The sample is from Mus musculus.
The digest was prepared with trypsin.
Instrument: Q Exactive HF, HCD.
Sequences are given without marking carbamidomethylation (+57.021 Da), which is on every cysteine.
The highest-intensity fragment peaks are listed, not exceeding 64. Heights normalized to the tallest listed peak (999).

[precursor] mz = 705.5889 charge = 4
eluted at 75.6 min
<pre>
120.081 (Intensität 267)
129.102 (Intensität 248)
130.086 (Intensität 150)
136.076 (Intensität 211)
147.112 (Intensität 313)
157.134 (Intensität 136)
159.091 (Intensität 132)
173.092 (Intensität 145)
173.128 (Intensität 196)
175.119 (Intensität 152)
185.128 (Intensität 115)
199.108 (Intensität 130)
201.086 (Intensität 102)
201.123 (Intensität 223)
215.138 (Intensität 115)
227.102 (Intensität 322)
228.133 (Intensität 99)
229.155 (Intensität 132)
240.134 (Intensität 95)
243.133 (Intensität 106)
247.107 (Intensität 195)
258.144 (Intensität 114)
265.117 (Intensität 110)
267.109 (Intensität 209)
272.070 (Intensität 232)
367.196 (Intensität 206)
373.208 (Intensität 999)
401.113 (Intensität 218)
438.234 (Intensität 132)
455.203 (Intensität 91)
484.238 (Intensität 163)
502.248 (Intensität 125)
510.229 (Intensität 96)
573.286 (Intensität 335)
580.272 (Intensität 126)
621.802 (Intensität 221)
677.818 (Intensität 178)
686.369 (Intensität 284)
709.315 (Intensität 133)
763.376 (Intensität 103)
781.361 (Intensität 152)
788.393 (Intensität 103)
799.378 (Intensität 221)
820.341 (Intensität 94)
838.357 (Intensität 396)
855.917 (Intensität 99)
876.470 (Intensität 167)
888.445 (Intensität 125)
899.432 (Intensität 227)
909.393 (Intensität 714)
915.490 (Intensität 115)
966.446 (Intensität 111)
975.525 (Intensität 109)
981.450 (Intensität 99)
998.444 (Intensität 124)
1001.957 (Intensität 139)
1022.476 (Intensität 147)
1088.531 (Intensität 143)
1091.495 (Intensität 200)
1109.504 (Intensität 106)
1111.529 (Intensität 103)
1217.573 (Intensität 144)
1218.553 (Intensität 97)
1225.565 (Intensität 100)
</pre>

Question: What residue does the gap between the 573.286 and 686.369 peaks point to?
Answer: Between the peaks lies a gap of 113.083, matching leucine or isoleucine (L/I), for which the residue mass is 113.084.

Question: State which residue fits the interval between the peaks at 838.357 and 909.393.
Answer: It works out to 71.036, which fits alanine (A) (residue mass 71.037).

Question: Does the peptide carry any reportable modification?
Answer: Negative.

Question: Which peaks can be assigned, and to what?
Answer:
m/z 147.11: y1+
m/z 373.21: y3+
m/z 502.25: y4+
m/z 573.29: y5+
m/z 686.37: y6+
m/z 888.45: y8+
m/z 1088.53: y10+
m/z 1217.57: y11+
m/z 677.82: y12++
m/z 799.38: y15++
m/z 855.92: y16++
m/z 899.43: y17++
m/z 185.13: b2+
m/z 580.27: b5+
m/z 709.32: b6+
m/z 838.36: b7+
m/z 909.39: b8+
m/z 455.20: b8++
m/z 1022.48: b9+
m/z 1109.50: b10+
m/z 966.45: b18++
m/z 1001.96: b19++
m/z 129.10: y1-H2O+
m/z 130.09: y1-NH3+
m/z 258.14: y2-H2O+
m/z 484.24: y4-H2O+
m/z 1111.53: y21-H2O++
m/z 820.34: b7-H2O+
m/z 1091.50: b10-H2O+
m/z 157.13: a2+
m/z 173.09: internal-EA-CO
m/z 173.13: internal-LS-CO
m/z 199.11: internal-EP-CO
m/z 201.09: internal-EA
m/z 201.12: internal-LS
m/z 215.14: internal-LE-CO
m/z 227.10: internal-EP
m/z 243.13: internal-LE
m/z 267.11: internal-EH

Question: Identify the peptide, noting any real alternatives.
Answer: {"ALEHEEEALSLGSVHEAEAMLAEPEK": 0.99}